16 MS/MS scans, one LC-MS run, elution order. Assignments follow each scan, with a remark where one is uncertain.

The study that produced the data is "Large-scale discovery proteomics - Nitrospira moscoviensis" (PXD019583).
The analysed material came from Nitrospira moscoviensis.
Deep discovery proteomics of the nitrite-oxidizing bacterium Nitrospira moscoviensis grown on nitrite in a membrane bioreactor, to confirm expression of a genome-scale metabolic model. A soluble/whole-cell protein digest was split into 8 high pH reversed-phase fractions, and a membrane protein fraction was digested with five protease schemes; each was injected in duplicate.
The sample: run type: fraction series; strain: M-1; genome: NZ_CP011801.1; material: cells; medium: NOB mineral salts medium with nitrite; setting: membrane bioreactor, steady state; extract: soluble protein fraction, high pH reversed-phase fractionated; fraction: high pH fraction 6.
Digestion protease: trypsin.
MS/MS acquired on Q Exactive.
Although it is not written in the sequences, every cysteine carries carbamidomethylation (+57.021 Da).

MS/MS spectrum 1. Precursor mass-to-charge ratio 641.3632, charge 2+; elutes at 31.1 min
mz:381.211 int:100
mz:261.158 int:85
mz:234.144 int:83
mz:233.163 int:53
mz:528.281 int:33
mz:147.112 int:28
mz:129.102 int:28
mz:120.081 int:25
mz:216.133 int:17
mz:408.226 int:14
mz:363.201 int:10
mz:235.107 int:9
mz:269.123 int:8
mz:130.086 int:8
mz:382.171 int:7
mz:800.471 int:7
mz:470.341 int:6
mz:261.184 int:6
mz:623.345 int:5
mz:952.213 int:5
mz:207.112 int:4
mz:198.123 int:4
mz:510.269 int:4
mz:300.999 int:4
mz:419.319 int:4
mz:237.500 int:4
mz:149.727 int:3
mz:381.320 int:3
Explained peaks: no ion series assigned
Peptide: unidentified

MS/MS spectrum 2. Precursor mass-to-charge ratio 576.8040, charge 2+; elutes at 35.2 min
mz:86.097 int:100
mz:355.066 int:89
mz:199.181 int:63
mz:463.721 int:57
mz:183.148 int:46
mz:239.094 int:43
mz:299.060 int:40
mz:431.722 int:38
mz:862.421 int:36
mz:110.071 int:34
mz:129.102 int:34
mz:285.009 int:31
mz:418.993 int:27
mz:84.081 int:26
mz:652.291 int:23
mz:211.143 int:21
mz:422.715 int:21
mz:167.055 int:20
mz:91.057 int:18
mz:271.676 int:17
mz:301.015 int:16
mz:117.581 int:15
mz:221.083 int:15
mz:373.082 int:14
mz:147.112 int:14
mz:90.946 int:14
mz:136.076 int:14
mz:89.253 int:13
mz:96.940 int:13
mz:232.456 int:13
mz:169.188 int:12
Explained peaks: y1 at 147.11 | y1-H2O at 129.10 | y7-NH3²⁺ at 422.72 | imm(K-NH3) at 84.08 | imm(L/I) at 86.10 | imm(Y) at 136.08
Peptide: KYQELMNVK
ID confidence: speculative, 30%

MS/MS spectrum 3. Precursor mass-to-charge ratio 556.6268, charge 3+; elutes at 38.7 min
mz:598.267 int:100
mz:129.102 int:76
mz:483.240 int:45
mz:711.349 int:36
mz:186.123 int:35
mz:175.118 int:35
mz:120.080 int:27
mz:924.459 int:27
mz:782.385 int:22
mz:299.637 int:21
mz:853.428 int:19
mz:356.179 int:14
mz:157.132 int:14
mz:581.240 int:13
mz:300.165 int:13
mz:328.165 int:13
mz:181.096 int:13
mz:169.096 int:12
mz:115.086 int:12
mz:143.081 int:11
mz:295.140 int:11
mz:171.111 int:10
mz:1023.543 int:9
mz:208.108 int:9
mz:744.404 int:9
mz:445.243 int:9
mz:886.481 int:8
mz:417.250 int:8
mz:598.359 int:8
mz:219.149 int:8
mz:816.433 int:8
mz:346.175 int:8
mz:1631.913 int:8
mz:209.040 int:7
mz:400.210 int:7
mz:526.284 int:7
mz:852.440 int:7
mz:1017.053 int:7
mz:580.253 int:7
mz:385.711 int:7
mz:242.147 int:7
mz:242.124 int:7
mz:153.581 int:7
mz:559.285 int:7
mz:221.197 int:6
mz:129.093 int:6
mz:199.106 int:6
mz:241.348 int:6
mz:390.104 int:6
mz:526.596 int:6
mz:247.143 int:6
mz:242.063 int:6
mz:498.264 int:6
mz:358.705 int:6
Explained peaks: no ion series assigned
Peptide: no peptide assigned

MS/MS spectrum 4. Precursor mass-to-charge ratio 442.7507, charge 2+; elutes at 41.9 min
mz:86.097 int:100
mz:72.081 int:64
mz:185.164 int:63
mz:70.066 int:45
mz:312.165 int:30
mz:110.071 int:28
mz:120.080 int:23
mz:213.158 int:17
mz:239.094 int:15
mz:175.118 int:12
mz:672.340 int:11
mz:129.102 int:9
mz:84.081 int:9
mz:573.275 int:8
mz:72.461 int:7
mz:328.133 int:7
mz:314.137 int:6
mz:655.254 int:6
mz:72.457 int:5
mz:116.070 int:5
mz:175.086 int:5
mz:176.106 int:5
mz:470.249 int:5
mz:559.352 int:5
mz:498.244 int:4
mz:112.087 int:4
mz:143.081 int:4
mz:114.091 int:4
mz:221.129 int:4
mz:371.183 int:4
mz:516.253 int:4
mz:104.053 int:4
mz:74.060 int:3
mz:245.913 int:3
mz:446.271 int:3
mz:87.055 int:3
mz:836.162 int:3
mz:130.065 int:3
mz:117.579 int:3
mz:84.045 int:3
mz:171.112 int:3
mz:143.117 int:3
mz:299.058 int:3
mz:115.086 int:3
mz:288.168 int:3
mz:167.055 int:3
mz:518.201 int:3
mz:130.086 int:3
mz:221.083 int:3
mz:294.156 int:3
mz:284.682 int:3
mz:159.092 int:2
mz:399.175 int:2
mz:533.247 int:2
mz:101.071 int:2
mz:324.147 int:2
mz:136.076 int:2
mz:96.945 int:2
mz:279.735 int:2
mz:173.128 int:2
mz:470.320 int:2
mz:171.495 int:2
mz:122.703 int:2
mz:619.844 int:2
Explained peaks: no ion series assigned
Peptide: unassigned

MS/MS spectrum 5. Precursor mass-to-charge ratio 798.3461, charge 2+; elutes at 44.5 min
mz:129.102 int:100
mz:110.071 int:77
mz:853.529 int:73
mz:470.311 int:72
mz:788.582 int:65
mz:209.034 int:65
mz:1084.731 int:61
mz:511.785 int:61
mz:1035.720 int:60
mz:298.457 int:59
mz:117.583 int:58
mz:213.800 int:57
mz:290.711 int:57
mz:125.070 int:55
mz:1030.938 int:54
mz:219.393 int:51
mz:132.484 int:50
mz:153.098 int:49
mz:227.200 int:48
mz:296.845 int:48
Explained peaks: no ion series assigned
Peptide: not identified

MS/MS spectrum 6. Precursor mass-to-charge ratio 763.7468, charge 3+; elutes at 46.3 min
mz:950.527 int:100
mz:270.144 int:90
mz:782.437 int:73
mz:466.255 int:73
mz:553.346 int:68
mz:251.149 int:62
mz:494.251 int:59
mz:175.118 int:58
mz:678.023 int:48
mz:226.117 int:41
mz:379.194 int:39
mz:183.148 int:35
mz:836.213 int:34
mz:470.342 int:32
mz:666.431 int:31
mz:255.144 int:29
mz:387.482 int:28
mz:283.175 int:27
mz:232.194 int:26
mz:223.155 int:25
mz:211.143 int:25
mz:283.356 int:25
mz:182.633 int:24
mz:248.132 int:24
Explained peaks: no ion series assigned
Peptide: no reliable match

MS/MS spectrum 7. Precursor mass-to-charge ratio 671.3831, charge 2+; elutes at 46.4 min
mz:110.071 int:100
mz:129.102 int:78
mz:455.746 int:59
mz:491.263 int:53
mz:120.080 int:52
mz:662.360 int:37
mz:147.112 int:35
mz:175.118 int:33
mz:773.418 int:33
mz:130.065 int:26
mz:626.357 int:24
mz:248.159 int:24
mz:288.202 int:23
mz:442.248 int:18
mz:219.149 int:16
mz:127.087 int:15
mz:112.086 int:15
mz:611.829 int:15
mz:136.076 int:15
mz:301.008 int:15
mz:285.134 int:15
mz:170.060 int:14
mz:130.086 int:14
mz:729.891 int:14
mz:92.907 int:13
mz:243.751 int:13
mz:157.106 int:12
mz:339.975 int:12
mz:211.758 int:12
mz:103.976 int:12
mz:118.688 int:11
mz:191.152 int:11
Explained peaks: y1 at 147.11 | y2 at 248.16 | b5 at 626.36 | b6 at 773.42 | b7²⁺ at 455.75 | b8²⁺ at 491.26 | y1-H2O at 129.10 | y1-NH3 at 130.09 | internal-FH at 285.13 | imm(H) at 110.07 | imm(R-NH3) at 112.09 | imm(F) at 120.08
Peptide: RQLIDFHALTK
ID confidence: good, 90%

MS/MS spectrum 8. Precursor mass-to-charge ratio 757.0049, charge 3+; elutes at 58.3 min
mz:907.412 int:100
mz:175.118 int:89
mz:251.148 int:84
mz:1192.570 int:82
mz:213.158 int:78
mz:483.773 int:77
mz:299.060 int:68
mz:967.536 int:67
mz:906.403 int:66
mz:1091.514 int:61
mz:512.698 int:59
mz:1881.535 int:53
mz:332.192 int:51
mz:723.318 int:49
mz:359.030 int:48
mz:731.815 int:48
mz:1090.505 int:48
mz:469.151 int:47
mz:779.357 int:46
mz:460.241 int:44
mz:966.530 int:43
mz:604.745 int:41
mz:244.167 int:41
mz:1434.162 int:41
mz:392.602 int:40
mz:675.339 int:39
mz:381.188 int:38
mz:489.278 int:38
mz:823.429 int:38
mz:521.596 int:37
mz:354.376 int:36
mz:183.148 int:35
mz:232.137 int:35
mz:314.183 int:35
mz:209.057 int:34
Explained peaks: no ion series assigned
Peptide: no peptide assigned

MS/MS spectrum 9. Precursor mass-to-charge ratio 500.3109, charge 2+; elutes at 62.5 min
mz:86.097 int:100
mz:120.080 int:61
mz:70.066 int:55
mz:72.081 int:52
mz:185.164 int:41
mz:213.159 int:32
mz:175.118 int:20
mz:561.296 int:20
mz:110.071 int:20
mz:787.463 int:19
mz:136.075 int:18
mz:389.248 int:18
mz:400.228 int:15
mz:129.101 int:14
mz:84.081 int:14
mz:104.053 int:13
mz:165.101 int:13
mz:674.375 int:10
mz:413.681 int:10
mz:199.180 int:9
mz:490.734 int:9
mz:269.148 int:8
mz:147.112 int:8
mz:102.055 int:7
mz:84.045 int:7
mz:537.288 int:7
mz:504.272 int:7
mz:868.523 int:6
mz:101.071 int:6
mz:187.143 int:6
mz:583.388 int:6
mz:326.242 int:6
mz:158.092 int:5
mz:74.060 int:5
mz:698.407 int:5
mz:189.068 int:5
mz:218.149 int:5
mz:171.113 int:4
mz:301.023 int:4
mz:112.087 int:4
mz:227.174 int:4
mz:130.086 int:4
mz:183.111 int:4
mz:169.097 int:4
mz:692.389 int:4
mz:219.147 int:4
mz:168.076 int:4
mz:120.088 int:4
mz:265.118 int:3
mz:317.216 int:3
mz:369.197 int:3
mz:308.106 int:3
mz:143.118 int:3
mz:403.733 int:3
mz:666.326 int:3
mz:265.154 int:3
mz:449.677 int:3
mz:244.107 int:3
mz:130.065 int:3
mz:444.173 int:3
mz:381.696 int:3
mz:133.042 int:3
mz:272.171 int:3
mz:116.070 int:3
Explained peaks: no ion series assigned
Peptide: no reliable match

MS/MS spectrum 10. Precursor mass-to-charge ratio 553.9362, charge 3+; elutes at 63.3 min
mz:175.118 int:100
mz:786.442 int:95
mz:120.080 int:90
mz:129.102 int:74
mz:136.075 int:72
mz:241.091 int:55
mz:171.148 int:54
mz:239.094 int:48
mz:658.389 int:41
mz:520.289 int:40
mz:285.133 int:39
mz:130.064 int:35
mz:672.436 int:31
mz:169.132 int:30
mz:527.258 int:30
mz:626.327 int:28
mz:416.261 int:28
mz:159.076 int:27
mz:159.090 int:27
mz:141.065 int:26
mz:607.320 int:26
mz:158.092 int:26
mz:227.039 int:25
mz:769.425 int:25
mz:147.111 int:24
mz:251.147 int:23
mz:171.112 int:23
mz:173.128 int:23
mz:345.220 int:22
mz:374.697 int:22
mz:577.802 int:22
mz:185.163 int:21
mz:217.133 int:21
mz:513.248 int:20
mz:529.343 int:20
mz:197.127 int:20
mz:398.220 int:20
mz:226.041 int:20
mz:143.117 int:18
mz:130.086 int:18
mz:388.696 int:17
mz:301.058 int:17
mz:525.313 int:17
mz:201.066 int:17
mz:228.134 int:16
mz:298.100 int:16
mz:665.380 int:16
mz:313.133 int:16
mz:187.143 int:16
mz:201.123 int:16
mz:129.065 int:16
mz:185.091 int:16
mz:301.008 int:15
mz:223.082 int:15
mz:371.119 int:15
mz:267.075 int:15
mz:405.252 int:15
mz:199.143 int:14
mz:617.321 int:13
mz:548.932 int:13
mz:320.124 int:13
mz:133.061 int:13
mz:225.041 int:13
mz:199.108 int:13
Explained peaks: no ion series assigned
Peptide: no reliable match

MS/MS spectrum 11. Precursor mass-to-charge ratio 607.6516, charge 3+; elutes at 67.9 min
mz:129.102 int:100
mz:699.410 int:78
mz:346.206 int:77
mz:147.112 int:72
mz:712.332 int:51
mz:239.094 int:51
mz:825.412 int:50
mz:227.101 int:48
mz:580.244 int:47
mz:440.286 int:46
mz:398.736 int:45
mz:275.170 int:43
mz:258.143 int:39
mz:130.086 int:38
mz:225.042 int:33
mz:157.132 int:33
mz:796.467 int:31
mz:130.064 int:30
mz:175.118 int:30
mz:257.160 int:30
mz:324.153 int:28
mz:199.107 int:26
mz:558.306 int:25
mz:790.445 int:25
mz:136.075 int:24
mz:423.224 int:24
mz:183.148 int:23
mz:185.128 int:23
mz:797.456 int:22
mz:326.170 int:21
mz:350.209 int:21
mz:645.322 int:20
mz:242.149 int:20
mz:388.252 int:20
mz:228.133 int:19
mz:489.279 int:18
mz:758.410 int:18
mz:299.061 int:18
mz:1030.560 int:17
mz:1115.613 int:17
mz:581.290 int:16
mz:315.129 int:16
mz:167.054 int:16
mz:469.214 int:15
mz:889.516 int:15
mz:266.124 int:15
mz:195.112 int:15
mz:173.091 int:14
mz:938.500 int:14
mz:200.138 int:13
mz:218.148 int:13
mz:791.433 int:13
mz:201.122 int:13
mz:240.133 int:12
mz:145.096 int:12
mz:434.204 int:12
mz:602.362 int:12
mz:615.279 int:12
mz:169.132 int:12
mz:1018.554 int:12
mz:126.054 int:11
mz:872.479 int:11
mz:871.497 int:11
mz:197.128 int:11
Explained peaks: no ion series assigned
Peptide: unknown

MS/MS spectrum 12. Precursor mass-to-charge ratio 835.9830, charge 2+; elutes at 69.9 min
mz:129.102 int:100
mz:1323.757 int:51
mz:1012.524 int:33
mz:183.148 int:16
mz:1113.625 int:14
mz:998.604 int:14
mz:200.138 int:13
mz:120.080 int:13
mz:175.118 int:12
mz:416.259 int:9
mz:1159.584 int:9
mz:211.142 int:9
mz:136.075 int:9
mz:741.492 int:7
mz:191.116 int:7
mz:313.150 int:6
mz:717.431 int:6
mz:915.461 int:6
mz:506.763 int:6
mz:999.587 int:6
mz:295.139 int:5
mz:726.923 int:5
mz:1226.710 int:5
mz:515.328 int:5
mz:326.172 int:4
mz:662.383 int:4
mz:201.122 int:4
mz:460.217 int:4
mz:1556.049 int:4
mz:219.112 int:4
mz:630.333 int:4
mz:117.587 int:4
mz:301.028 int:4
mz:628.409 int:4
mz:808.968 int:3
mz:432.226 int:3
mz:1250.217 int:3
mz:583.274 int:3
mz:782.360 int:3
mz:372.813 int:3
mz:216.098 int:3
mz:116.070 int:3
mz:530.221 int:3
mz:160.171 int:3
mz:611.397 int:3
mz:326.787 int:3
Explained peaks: no ion series assigned
Peptide: no reliable match
Some peaks fit a peptide that may have been co-isolated: FAKPLDQELIVGLAR/2 at m/z 835.48, with y1 at 175.12 | b2 at 219.11 | y4 at 416.26 | y5 at 515.33 | y9 at 998.60 | y10 at 1113.63 | y11 at 1226.71 | y12 at 1323.76

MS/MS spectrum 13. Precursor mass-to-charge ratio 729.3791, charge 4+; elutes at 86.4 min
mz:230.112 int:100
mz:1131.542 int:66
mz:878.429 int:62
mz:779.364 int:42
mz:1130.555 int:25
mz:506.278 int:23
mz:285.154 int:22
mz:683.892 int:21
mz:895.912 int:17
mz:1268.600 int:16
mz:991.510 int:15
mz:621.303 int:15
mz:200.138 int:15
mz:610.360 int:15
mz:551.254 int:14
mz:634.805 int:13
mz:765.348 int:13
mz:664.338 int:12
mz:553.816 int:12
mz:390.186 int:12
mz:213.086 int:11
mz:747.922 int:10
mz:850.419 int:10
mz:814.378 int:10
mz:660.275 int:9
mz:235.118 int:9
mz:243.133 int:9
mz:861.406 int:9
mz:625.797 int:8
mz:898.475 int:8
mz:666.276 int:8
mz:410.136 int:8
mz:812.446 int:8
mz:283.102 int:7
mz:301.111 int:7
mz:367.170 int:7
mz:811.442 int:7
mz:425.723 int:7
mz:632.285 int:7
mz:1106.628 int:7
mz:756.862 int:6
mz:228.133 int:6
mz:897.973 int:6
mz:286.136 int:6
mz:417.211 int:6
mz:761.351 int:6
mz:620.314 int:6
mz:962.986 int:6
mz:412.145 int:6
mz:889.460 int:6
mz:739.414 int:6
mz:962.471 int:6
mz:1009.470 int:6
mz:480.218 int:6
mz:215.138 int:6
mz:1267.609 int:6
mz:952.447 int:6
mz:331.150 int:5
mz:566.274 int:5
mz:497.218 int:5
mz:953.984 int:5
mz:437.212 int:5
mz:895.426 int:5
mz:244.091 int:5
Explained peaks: no ion series assigned
Peptide: unidentified

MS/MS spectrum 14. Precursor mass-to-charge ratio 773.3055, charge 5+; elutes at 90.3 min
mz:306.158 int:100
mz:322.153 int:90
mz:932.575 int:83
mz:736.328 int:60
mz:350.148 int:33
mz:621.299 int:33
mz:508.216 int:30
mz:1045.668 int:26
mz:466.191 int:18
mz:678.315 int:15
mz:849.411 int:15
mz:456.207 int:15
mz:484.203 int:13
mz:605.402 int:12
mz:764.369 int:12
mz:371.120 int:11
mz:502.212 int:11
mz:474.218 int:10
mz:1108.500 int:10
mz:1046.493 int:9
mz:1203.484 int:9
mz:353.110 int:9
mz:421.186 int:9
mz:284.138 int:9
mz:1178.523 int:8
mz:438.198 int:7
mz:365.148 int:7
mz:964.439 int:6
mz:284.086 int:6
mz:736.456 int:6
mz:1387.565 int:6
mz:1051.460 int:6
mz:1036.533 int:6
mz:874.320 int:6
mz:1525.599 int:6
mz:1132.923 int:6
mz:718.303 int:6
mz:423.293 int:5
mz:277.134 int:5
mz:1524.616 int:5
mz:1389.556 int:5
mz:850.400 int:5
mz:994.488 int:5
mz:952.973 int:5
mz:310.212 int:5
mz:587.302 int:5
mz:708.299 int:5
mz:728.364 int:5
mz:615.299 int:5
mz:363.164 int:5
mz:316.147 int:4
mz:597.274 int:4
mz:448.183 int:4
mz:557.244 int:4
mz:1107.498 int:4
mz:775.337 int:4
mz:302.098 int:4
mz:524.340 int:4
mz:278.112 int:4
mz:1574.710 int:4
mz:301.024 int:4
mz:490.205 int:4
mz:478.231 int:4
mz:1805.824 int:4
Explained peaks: no ion series assigned
Peptide: no reliable match

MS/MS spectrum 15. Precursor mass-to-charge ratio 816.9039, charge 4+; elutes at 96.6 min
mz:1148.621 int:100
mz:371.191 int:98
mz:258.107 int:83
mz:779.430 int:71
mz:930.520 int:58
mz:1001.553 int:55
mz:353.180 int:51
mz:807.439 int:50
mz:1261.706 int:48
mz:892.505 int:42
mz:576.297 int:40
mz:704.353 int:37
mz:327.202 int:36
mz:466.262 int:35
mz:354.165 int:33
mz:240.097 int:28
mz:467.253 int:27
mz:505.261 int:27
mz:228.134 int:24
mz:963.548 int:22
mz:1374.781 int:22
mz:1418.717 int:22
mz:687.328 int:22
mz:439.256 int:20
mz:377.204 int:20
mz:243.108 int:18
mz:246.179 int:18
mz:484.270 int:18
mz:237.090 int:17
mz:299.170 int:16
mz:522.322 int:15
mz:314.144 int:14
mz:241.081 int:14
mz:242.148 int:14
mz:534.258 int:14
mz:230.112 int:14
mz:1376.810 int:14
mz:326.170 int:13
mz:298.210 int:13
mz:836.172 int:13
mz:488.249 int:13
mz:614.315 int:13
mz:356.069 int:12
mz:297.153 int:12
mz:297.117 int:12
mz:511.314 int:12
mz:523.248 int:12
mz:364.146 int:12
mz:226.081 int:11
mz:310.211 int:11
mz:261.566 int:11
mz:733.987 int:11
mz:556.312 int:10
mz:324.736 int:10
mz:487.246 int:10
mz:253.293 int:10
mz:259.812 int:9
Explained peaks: no ion series assigned
Peptide: not identified

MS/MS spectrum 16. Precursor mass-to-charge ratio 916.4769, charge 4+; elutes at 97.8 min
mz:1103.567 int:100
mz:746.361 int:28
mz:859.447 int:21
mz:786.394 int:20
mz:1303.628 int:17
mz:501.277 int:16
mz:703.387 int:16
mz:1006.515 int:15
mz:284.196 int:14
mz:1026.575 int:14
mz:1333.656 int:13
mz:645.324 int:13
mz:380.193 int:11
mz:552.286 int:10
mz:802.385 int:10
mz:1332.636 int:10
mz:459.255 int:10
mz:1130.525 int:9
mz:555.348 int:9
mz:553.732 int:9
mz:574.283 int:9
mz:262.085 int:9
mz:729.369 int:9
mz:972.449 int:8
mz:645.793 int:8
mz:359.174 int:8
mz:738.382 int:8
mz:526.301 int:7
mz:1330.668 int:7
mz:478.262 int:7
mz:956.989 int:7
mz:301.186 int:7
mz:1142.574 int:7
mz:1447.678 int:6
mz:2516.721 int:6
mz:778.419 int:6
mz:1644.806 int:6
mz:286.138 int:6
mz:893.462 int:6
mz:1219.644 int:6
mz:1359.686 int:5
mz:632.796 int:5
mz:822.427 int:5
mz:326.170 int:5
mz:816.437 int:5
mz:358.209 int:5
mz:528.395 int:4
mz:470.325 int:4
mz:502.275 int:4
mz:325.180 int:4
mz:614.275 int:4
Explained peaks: no ion series assigned
Peptide: none found
Some peaks fit a peptide that may have been co-isolated: AKIELSSSQETEINLPFITADASGPK/3 at m/z 916.13, with y3 at 301.19 | y5 at 459.26 | b5 at 555.35 | y6 at 574.28 | y7 at 645.32 | y9 at 859.45 | y10 at 1006.52 | y11 at 1103.57